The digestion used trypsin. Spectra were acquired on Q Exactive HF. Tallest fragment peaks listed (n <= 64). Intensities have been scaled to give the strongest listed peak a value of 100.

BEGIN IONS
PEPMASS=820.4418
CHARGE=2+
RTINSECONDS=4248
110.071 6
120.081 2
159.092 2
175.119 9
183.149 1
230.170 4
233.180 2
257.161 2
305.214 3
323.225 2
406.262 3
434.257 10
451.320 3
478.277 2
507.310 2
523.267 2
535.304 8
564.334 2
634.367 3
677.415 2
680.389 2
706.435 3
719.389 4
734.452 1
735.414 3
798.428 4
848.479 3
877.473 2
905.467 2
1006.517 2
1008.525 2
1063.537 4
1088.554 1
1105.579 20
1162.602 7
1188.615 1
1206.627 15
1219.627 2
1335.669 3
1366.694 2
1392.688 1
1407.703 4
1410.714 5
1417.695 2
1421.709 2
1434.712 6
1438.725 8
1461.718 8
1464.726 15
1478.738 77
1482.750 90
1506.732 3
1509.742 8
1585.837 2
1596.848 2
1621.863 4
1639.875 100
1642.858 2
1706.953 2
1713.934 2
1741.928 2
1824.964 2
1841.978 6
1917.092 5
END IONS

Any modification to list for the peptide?
Yep: a TMTpro tag on the N-terminus.

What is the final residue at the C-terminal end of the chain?
Arginine (R).

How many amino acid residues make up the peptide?
Residue count: 12.

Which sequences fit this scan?
(+304.21)-ETPSWTGVGFVR
Probability: 0.99

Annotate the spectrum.
175.119: y1, 478.277: y4, 634.367: y6, 735.414: y7, 1008.525: y9, 1105.579: y10, 1206.627: y11, 434.257: b1, 535.304: b2, 719.389: b4, 905.467: b5, 1006.517: b6, 1063.537: b7, 1162.602: b8, 1219.627: b9, 1366.694: b10, 257.161: y2-NH3, 1088.554: y10-NH3, 1188.615: y11-H2O, 406.262: a1, 507.310: a2, 877.473: a5, 1639.875: precursor, 120.081: imm. F, 159.092: imm. W, 305.214: cleaved tag

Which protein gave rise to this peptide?
Laminin subunit beta-2 (Lamb2, P15800), residues 593 to 604.

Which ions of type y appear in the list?
y1, y4, y6, y7, y9, y10 and y11.